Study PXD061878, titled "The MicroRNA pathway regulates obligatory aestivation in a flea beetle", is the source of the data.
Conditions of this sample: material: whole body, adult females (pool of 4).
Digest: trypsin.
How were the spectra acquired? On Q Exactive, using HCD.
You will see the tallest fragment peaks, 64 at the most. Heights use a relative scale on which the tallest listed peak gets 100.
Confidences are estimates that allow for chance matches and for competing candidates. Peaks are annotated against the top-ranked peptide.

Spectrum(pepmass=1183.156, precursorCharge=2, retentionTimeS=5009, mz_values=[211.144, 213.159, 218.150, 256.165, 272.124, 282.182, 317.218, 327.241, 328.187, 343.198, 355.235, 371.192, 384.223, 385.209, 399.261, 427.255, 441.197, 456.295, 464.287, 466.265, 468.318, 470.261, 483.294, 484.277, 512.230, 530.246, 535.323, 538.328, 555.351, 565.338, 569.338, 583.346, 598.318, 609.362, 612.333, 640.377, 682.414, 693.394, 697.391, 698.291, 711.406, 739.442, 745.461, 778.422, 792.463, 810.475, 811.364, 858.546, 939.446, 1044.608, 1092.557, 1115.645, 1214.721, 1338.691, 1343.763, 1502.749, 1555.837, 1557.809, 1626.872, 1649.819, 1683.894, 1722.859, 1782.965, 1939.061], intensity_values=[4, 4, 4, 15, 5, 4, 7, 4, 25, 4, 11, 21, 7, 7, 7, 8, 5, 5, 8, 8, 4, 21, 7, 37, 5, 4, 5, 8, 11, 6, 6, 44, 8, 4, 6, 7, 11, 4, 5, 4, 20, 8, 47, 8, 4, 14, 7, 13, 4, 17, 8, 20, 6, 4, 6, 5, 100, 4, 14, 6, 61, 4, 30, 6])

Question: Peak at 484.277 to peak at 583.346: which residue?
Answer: A gap of 99.069 fits valine (V), residue mass 99.068.

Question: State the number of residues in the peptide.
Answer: The peptide has 24 residues.

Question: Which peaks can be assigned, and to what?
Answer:
218.150 y2
317.218 y3
464.287 y4
535.323 y5
745.461 y7
858.546 y8
1044.608 y10
1115.645 y11
1214.721 y12
1343.763 y13
1555.837 y15
778.422 y15(2+)
1626.872 y16
1683.894 y17
1782.965 y18
1939.061 y20
213.159 b2
328.187 b3
427.255 b4
484.277 b5
583.346 b6
682.414 b7
739.442 b8
810.475 b9
466.265 b5-H2O
565.338 b6-H2O
792.463 b9-H2O
399.261 a4
555.351 a6
211.144 int(LP)
256.165 int(VGV)
272.124 int(DVG)
282.182 int(PLA)
355.235 int(VGVV)
371.192 int(DVGV)
385.209 int(LDVG)
441.197 int(PDEV)

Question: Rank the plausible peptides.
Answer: VLDVGVVGAPDEVAGELPLAFVAK
How sure: 99%
Alternative assignments: nothing close

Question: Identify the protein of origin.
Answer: Firefly luciferase (PSYICH_LOCUS4076, A0A9P0CQJ3), residues 467 to 490.